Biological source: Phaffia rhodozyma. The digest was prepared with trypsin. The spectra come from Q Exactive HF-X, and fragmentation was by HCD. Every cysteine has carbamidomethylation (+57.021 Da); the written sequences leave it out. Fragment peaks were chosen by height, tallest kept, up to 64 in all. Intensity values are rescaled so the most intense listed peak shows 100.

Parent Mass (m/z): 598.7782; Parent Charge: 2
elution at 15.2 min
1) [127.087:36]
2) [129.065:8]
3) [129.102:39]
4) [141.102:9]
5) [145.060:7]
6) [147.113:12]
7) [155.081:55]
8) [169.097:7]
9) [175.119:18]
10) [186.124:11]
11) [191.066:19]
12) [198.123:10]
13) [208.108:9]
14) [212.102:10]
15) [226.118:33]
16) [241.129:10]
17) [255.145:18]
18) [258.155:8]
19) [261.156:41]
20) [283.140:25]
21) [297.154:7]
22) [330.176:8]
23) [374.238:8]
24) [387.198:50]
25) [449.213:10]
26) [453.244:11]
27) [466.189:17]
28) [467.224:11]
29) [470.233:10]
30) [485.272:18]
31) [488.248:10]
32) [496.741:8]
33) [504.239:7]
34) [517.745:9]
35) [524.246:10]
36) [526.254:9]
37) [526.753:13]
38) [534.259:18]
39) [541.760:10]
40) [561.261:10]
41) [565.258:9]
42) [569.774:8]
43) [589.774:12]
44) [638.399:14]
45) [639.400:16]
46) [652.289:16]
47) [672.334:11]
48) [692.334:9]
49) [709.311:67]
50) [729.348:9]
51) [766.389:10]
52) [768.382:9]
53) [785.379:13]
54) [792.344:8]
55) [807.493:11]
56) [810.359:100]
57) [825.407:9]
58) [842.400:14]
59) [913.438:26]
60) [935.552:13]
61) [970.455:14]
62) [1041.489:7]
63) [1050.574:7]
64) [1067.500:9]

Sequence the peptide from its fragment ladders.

The 2+ precursor ion, m/z 598.7782, has neutral mass 1195.542 Da.

The y series goes from the C-terminus, and its starting value is water plus a proton (19.018):
y1 175.119: +156.101 = R
y3 466.189: +291.070 = perhaps C(+57.02) + M (order unknown)
y4 565.258: +99.069 = V
y5 652.289: +87.031 = S
y6 709.311: +57.022 = G
y7 810.359: +101.048 = T
From the final y ion to the whole peptide (MH+): 386.19 = unidentified residues

Series: b; read from: N-terminus; start: a proton (1.007):
b2 145.060: +144.053 = perhaps G + S (order unknown)
b? 387.198: +242.138 = perhaps E + L/I, or K + N (order unknown)
b? 488.248: +101.050 = T

So far the sequence reads [144.053][242.138]TGSV[291.070]R, with masses in place of the unread parts.

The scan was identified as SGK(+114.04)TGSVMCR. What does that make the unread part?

The gap of 144.053 is SG, calculated 144.053.
The gap of 242.138 is K(+114.04), calculated 242.138.
The gap of 291.070 is MC(+57.02), calculated 291.071.
The whole peptide comes to 1195.544 Da, against 1195.542 measured.

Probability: 99%
Fragment matches: y7 810.36, y6 709.31, b3 387.20, y1 175.12, y3 466.19, y5 652.29, y8++ 526.75, prec-H2O++ 589.77, b4 488.25, b4-H2O 470.23, y4 565.26, y8-H2O++ 517.75, y7-H2O 792.34, b2 145.06